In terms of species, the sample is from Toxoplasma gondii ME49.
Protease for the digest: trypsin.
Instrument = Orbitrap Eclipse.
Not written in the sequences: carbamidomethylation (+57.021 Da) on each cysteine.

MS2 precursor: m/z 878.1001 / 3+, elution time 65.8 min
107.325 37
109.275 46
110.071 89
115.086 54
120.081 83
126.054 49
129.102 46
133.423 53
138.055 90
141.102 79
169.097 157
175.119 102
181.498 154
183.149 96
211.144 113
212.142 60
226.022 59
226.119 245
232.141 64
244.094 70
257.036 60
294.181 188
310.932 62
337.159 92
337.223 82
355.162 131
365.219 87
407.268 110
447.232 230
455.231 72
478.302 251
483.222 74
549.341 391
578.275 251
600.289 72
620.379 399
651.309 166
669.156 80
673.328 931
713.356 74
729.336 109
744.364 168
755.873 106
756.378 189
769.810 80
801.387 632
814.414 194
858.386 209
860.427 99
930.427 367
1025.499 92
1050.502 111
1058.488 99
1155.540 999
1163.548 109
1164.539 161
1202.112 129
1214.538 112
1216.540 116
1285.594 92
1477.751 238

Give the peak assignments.
1155.54 y11; 673.33 y6; 801.39 y8; 620.38 b7; 549.34 b6; 930.43 y9; 578.28 y11++; 478.30 b5; 226.12 internal PQ; 1477.75 b15; 447.23 y4; 294.18 internal PPV; 744.36 y7; 169.10 b2; 355.16 internal EPQ; 407.27 internal PPVL; 175.12 y1; 1058.49 y10; 365.22 b4; 337.22 a4; 141.10 a2; 483.22 internal PQEGA; 244.09 internal NE; 232.14 y2

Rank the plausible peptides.
APPVLAAPTSSLNEEPQEGAPESQGR [confident, 99%]

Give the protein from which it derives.
Tetratricopeptide repeat-containing protein (TGME49_247000, A0A125YYD1), residues 300 to 325.

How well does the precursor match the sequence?
By calculation the m/z is 878.0998, which means an error of +0.3 ppm.

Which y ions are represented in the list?
y1, y2, y4, y6, y7, y8, y9, y10 and y11.

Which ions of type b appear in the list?
b2, b4, b5, b6, b7 and b15.